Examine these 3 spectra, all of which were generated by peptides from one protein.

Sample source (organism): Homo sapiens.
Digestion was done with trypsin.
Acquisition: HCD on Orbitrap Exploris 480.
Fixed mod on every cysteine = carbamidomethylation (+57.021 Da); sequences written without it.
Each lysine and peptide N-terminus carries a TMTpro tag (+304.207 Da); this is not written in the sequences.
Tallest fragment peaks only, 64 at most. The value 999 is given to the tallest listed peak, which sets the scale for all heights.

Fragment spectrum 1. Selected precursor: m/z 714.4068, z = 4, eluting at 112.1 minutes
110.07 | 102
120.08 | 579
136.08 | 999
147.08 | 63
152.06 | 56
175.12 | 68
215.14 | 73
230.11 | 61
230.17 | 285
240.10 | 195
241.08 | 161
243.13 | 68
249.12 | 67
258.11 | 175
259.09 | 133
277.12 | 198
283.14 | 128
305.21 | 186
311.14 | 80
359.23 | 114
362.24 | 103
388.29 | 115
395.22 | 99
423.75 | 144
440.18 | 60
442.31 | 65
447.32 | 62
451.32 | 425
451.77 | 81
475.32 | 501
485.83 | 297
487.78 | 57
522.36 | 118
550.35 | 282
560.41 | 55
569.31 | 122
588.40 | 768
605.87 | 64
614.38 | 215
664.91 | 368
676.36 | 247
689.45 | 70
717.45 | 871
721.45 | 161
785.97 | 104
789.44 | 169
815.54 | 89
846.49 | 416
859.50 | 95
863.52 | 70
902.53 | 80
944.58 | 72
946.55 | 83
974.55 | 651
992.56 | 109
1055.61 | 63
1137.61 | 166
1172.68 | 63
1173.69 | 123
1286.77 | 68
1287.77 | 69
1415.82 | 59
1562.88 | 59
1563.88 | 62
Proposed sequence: GLLEEQYFELTQESKK
Estimated probability: 99%
Assignments:
110.07 | 102 = ?
120.08 | 579 = immonium F
136.08 | 999 = immonium Y
147.08 | 63 = ?
152.06 | 56 = ?
175.12 | 68 = ?
215.14 | 73 = int. LT
230.11 | 61 = int. TQ
230.17 | 285 = ?
240.10 | 195 = int. EQ-H2O
241.08 | 161 = int. EE-H2O
243.13 | 68 = int. LE
249.12 | 67 = int. FE-CO
258.11 | 175 = int. EQ
259.09 | 133 = int. EE
277.12 | 198 = int. FE
283.14 | 128 = int. YF-CO
305.21 | 186 = tag ion
311.14 | 80 = int. YF
359.23 | 114 = ?
362.24 | 103 = b1
388.29 | 115 = ?
395.22 | 99 = ?
423.75 | 144 = ?
440.18 | 60 = int. YFE
442.31 | 65 = y2^2
447.32 | 62 = a2
451.32 | 425 = y1
451.77 | 81 = ?
475.32 | 501 = b2
485.83 | 297 = y3^2
487.78 | 57 = ?
522.36 | 118 = ?
550.35 | 282 = y4^2
560.41 | 55 = a3
569.31 | 122 = ?
588.40 | 768 = b3
605.87 | 64 = y5-NH3^2
614.38 | 215 = y5^2
664.91 | 368 = y6^2
676.36 | 247 = ?
689.45 | 70 = a4
717.45 | 871 = b4
721.45 | 161 = y7^2
785.97 | 104 = y8^2
789.44 | 169 = ?
815.54 | 89 = ?
846.49 | 416 = b5
859.50 | 95 = y9^2
863.52 | 70 = ?
902.53 | 80 = ?
944.58 | 72 = ?
946.55 | 83 = a6
974.55 | 651 = b6
992.56 | 109 = ?
1055.61 | 63 = ?
1137.61 | 166 = b7
1172.68 | 63 = ?
1173.69 | 123 = ?
1286.77 | 68 = ?
1287.77 | 69 = ?
1415.82 | 59 = ?
1562.88 | 59 = ?
1563.88 | 62 = ?

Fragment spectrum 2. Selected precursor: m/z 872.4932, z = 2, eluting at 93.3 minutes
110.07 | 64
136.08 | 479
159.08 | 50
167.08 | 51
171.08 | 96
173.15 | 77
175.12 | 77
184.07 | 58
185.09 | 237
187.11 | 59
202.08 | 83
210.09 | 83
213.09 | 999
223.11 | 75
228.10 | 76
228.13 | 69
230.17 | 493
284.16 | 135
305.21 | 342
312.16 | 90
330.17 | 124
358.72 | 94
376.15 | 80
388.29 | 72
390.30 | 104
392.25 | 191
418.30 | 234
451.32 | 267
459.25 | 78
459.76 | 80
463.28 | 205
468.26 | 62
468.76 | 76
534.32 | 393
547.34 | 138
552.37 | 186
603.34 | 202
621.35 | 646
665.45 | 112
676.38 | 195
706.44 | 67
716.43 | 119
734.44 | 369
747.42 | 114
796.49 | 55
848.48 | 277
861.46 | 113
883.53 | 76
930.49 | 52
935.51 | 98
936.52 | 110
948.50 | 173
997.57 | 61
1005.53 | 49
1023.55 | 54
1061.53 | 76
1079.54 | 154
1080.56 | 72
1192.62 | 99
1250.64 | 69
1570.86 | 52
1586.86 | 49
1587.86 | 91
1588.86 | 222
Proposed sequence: LEEANSMLTK
Estimated probability: 99%
Assignments:
110.07 | 64 = ?
136.08 | 479 = ?
159.08 | 50 = ?
167.08 | 51 = ?
171.08 | 96 = ?
173.15 | 77 = ?
175.12 | 77 = ?
184.07 | 58 = ?
185.09 | 237 = ?
187.11 | 59 = ?
202.08 | 83 = ?
210.09 | 83 = ?
213.09 | 999 = ?
223.11 | 75 = ?
228.10 | 76 = ?
228.13 | 69 = ?
230.17 | 493 = ?
284.16 | 135 = ?
305.21 | 342 = tag ion
312.16 | 90 = ?
330.17 | 124 = ?
358.72 | 94 = ?
376.15 | 80 = ?
388.29 | 72 = ?
390.30 | 104 = a1
392.25 | 191 = ?
418.30 | 234 = b1
451.32 | 267 = y1
459.25 | 78 = ?
459.76 | 80 = ?
463.28 | 205 = ?
468.26 | 62 = ?
468.76 | 76 = ?
534.32 | 393 = ?
547.34 | 138 = b2
552.37 | 186 = y2
603.34 | 202 = ?
621.35 | 646 = ?
665.45 | 112 = y3
676.38 | 195 = b3
706.44 | 67 = ?
716.43 | 119 = ?
734.44 | 369 = ?
747.42 | 114 = b4
796.49 | 55 = y4
848.48 | 277 = ?
861.46 | 113 = b5
883.53 | 76 = y5
930.49 | 52 = b6-H2O
935.51 | 98 = ?
936.52 | 110 = ?
948.50 | 173 = b6
997.57 | 61 = y6
1005.53 | 49 = ?
1023.55 | 54 = ?
1061.53 | 76 = b7-H2O
1079.54 | 154 = b7
1080.56 | 72 = ?
1192.62 | 99 = b8
1250.64 | 69 = ?
1570.86 | 52 = ?
1586.86 | 49 = ?
1587.86 | 91 = ?
1588.86 | 222 = ?

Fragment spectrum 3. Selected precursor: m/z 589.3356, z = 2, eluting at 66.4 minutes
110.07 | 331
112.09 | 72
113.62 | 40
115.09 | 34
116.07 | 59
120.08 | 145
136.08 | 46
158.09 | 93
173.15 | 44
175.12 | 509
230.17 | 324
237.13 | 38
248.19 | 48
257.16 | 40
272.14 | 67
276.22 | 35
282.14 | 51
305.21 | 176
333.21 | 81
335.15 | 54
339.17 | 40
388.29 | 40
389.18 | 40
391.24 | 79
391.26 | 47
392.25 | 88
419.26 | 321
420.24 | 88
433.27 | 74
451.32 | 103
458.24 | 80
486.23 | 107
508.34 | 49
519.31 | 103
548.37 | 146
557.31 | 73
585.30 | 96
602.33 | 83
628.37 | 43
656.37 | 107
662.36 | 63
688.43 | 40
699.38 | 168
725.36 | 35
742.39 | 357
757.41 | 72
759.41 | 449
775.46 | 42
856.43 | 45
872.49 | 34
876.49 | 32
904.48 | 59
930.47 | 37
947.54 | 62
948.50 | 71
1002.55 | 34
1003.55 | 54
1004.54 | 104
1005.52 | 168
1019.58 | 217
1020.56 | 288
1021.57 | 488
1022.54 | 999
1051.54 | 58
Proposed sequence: NPPSGFVR
Estimated probability: 99%
Assignments:
110.07 | 331 = ?
112.09 | 72 = immonium R-NH3
113.62 | 40 = ?
115.09 | 34 = ?
116.07 | 59 = ?
120.08 | 145 = immonium F
136.08 | 46 = ?
158.09 | 93 = y1-NH3
173.15 | 44 = ?
175.12 | 509 = y1
230.17 | 324 = ?
237.13 | 38 = ?
248.19 | 48 = ?
257.16 | 40 = y2-NH3
272.14 | 67 = ?
276.22 | 35 = ?
282.14 | 51 = int. PPS
305.21 | 176 = tag ion
333.21 | 81 = ?
335.15 | 54 = ?
339.17 | 40 = int. PPSG
388.29 | 40 = ?
389.18 | 40 = int. PSGF
391.24 | 79 = ?
391.26 | 47 = a1
392.25 | 88 = ?
419.26 | 321 = b1
420.24 | 88 = ?
433.27 | 74 = ?
451.32 | 103 = ?
458.24 | 80 = ?
486.23 | 107 = int. PPSGF
508.34 | 49 = ?
519.31 | 103 = ?
548.37 | 146 = ?
557.31 | 73 = ?
585.30 | 96 = int. PPSGFV
602.33 | 83 = ?
628.37 | 43 = ?
656.37 | 107 = ?
662.36 | 63 = y6
688.43 | 40 = ?
699.38 | 168 = ?
725.36 | 35 = ?
742.39 | 357 = y7-NH3
757.41 | 72 = b5
759.41 | 449 = y7
775.46 | 42 = ?
856.43 | 45 = ?
872.49 | 34 = ?
876.49 | 32 = a6
904.48 | 59 = b6
930.47 | 37 = ?
947.54 | 62 = ?
948.50 | 71 = ?
1002.55 | 34 = ?
1003.55 | 54 = b7
1004.54 | 104 = ?
1005.52 | 168 = ?
1019.58 | 217 = ?
1020.56 | 288 = ?
1021.57 | 488 = ?
1022.54 | 999 = ?
1051.54 | 58 = ?

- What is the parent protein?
  Rho-associated protein kinase 1 (ROCK1, Q13464).

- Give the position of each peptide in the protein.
  GLLEEQYFELTQESKK (907-922), LEEANSMLTK (941-950), NPPSGFVR (1319-1326).

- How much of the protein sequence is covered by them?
  34 of its 1354 residues (3%).